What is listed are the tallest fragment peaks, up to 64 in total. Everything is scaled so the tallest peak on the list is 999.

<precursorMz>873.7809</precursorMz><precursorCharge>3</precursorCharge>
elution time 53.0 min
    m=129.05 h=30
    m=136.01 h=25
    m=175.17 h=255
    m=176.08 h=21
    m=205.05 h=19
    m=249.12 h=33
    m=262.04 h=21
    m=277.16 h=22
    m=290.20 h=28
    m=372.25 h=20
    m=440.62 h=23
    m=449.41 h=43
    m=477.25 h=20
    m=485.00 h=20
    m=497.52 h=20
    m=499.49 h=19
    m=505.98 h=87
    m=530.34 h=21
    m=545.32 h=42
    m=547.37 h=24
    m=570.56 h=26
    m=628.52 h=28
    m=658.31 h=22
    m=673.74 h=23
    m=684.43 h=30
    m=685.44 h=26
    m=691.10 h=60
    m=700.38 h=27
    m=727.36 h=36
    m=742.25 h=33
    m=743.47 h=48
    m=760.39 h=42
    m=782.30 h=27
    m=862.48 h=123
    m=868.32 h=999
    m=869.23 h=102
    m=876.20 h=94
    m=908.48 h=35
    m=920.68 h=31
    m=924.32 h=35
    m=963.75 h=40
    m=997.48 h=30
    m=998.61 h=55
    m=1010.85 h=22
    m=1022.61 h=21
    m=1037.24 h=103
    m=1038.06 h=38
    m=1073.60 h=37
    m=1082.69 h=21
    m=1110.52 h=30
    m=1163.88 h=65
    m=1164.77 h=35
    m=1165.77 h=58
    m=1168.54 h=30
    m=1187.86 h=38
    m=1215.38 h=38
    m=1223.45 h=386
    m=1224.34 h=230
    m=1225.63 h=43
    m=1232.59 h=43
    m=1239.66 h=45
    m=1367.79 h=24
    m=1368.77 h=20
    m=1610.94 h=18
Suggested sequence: YLNRFSSELEQIELHNSIRDR
Reliability: almost certain
Chemical formula: C113H179N35O37
Monoisotopic mass: 2618.3201 Da
Mass error: +0.3 ppm
Matched intensity: 38%
Bonds covered: 14 of 20
Organism: Homo sapiens
Measured neutral mass: 2618.321 Da
Matched peaks:
y_1	175.17
a_2	249.12
b_2	277.16
y_2	290.20
y_7²⁺	449.41
y_8²⁺	505.98
b_4-NH3	530.34
b_4	547.37
y_9²⁺	570.56
b_11²⁺	684.43
y_11²⁺	691.10
y_6-NH3	743.47
y_6	760.39
y_14²⁺	876.20
y_16²⁺	963.75
b_8	997.48
y_17²⁺	1037.24
b_9	1110.52
b_19²⁺	1165.77
b_20²⁺	1223.45
b_10	1239.66
b_11	1367.79
b_11+i	1368.77

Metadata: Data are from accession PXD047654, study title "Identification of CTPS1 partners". Species: Homo sapiens. Experimental condition: strain: HEK293T; material: cells; extract: GFP-Trap immunoprecipitate, on-bead tryptic digest. The protease used was trypsin. Spectra were recorded on Orbitrap Fusion using HCD fragmentation. The fragment scans are low resolution (about ±0.5 m/z).